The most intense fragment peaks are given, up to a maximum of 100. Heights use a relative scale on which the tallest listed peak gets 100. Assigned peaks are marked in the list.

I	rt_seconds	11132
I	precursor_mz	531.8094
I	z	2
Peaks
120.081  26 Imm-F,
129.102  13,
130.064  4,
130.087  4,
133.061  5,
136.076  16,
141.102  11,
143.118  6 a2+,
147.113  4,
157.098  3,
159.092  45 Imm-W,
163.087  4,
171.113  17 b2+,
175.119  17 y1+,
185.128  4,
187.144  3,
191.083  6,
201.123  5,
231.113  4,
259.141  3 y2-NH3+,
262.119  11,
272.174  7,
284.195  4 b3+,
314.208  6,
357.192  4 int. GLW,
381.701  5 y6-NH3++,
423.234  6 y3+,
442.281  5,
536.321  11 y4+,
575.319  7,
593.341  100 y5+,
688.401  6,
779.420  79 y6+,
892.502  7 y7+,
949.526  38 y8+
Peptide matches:
#1 LGLWGLFTR (0.99)
Calculated monoisotopic mass: 1061.6022 Da | Precursor mass error: +1.9 ppm | Explained intensity: 74% | Backbone bonds with an ion: 7 of 8 | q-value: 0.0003

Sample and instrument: Proteins were cut into peptides with trypsin. Instrument: Q Exactive.